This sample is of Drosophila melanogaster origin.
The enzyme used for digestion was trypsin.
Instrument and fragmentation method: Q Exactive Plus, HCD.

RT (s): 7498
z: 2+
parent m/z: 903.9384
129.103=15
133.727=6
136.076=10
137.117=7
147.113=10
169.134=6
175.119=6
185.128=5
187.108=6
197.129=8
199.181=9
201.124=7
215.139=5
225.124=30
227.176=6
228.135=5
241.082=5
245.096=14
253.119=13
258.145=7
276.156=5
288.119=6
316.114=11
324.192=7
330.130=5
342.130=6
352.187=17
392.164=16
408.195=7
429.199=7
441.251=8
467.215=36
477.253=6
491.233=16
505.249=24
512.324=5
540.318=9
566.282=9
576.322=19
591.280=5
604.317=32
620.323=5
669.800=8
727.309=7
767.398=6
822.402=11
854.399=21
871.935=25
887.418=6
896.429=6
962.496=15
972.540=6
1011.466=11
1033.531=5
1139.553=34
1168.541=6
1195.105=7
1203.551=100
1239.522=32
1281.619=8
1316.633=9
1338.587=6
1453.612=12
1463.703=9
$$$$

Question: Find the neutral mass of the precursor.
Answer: 1805.862 Da, found by subtracting 1.00728 from the m/z and multiplying the difference by 2.

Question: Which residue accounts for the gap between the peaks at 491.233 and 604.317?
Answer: The residue matching the gap of 113.084 is leucine or isoleucine (L/I), residue mass 113.084.

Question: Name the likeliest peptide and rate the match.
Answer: VPM[Oxidation]FLPSSC[Nethylmaleimide]LTM[Oxidation]APR
Posterior probability: 99%

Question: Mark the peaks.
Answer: y10 1203.551, y10-CH4SO 1139.553, b5 604.317, precursor-CH4SO++ 871.935, PM[Oxidation]FL internal 505.249, y14++ 854.399, a5 576.322, b4 491.233, PM[Oxidation]F internal 392.164, y14-CH4SO++ 822.402, b5-CH4SO 540.318, y11 1316.633, y12 1463.703, b2 197.129, M[Oxidation]FL internal 408.195, y1 175.119, a2 169.134

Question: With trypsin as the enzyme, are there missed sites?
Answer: No missed cleavages.

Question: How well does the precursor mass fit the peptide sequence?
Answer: From the calculated m/z, 903.9330, an error of +6.0 ppm follows.

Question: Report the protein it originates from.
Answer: Serine/threonine-protein kinase polo (polo, P52304), residues 282 to 296.

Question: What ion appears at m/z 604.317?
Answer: The ion b5 accounts for m/z 604.317: the first 5 residues (VPMFL), charge 1+.